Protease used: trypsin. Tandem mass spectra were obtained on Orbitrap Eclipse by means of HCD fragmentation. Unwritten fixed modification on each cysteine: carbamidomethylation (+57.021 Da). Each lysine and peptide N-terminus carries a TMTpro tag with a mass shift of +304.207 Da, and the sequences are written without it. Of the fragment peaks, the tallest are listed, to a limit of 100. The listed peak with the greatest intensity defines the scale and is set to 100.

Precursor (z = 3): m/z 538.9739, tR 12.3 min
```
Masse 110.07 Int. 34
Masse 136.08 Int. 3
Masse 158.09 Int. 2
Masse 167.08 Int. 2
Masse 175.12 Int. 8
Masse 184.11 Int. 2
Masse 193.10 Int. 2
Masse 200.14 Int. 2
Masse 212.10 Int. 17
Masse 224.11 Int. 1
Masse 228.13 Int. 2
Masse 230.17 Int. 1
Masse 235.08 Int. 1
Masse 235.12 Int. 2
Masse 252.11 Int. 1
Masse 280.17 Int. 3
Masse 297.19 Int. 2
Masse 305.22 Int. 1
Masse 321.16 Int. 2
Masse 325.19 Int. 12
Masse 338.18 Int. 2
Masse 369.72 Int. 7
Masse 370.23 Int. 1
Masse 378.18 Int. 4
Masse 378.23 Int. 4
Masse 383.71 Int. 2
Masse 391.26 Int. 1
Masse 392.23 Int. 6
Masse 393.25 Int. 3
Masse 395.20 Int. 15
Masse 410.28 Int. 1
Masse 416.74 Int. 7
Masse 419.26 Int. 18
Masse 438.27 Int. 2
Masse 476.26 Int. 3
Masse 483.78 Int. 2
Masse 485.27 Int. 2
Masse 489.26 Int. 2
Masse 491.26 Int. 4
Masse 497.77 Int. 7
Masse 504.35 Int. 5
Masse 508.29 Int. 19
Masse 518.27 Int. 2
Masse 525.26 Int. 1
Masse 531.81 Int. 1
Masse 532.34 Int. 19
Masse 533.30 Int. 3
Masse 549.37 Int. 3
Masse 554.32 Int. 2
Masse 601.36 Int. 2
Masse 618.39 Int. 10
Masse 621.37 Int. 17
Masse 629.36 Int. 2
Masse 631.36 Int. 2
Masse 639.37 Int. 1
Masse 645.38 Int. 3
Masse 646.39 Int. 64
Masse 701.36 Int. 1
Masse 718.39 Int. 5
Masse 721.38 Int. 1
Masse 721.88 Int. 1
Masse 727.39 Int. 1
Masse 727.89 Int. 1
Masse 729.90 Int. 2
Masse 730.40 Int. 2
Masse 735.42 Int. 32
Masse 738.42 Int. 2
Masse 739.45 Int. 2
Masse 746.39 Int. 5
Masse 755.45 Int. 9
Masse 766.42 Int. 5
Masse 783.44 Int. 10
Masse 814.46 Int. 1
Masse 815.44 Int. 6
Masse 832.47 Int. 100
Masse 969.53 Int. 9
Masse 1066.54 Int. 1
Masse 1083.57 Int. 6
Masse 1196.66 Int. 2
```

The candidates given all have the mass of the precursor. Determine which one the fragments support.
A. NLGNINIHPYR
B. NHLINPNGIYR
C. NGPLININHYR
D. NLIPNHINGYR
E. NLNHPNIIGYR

Select E (NLNHPNIIGYR). Match counts for b and y ions: 7 for A, 7 for B, 5 for C, 8 for D and 20 for E.

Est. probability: 99%
Ions assigned:
110.07 imm(H)
136.08 imm(Y)
158.09 y1-NH3
175.12 y1
184.11 int(PN-CO)
200.14 int(LN-CO)
212.10 int(PN)
224.11 int(NH-CO)
228.13 int(LN)
235.12 int(HP)
252.11 int(NH)
305.22 intact tag
321.16 y2-NH3
325.19 int(PNI)
338.18 y2
378.18 y3-NH3
383.71 b4-NH3 2+
391.26 a1
392.23 b4 2+
395.20 y3
416.74 y7 2+
419.26 b1
438.27 int(PNII)
485.27 y8 2+
489.26 b6-NH3 2+
491.26 y4-NH3
497.77 b6 2+
504.35 a2
508.29 y4
532.34 b2
533.30 precursor-NH3 3+
554.32 b7 2+
618.39 a3
621.37 y5
629.36 b3-NH3
639.37 b9 2+
646.39 b3
718.39 y6-NH3
735.42 y6
755.45 a4
766.42 b4-NH3
783.44 b4
815.44 y7-NH3
832.47 y7
969.53 y8
1066.54 y9-NH3
1083.57 y9
1196.66 y10